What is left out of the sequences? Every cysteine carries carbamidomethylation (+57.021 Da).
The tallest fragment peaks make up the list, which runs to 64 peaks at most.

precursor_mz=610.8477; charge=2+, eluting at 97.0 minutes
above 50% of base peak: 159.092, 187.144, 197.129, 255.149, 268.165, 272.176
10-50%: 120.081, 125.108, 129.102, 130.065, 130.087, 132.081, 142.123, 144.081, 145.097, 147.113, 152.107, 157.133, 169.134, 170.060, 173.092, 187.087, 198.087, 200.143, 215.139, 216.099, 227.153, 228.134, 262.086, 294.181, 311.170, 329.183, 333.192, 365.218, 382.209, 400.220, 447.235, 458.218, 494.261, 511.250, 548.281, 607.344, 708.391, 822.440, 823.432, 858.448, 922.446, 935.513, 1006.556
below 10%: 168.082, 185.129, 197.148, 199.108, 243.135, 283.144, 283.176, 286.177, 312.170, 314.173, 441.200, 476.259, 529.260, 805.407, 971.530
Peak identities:
| m/z | ion |
|---|---|
| 147.113 | y1 +K |
| 294.181 | y2 +F |
| 365.218 | y3 +A |
| 494.261 | y4 +E |
| 607.344 | y5 +I |
| 708.391 | y6 +T |
| 822.440 | y7 +N |
| 935.513 | y8 +L |
| 1006.556 | y9 +A |
| 215.139 | b2 +LT |
| 286.177 | b3 +A |
| 129.102 | y1-H2O |
| 130.087 | y1-NH3 |
| 805.407 | y7-NH3 |
| 197.129 | b2-H2O |
| 268.165 | b3-H2O |
| 187.144 | a2 |
| 311.170 | int LNT-H2O |
| 314.173 | int IEA |
| 329.183 | int LNT |
| 400.220 | int TALN |
| 120.081 | imm(F) |
Interpretation: LTALNTIEAFK
How sure: firm, 99%
PTMs: none; Monoisotopic mass: 1219.6812 Da; Explained intensity: 40%; Bond coverage: 9 of 10; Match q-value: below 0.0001; Organism: Proteus mirabilis; Precursor neutral mass: 1219.681 Da; Stretches of unproven order: L1-T2

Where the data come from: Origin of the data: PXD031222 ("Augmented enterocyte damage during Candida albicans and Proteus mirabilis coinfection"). The study's record names Candida albicans and Proteus mirabilis HI4320. Experimental condition: strain: HI4320; medium: KBM cell culture medium; treatment: none (unconditioned medium); time: 5 h. Cleaved with trypsin. Data acquired on Q Exactive HF.